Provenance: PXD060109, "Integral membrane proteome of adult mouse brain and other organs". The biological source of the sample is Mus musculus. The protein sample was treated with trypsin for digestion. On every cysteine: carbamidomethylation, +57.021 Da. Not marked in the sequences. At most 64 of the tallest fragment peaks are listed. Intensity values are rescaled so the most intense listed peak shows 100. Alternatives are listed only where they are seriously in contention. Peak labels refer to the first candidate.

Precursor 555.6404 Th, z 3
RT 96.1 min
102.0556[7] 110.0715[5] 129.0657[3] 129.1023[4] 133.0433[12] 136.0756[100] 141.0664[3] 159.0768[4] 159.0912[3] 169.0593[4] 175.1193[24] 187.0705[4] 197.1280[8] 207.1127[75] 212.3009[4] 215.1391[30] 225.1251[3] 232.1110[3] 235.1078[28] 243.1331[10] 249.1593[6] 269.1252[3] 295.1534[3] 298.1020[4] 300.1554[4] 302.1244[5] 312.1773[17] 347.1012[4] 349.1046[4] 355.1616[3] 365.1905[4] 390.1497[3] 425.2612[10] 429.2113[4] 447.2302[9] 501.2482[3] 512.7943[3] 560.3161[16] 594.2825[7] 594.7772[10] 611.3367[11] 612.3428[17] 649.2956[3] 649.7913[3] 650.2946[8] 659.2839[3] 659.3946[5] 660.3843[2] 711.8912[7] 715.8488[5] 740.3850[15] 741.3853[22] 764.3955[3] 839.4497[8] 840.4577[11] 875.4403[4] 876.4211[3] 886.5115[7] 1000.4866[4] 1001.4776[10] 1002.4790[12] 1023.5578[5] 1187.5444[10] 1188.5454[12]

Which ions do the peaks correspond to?
y1+ +R: 175.1193
y4+ +NSA: 447.2302
y5+ +L: 560.3161
y8+ +NLV: 886.5115
y9+ +H: 1023.5578
y13++: 711.8912
b2+ +EL: 243.1331
b3+ +G: 300.1554
b2-H2O+: 225.1251
b8-H2O+: 875.4403
b8-NH3+: 876.4211
a1+: 102.0556
a2+: 215.1391
int LHN: 365.1905
imm H: 110.0715

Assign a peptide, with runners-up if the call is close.
ELGTQLHNLVLNSAR
Assignment confidence: 99%
Probable co-eluting peptide: AYLEGECVEWLHR, 3+, precursor 554.60. Ions: b2+ 235.1078, y2+ 312.1773, y3+ 425.2612, y4+ 611.3367, y5+ 740.3850, y6+ 839.4497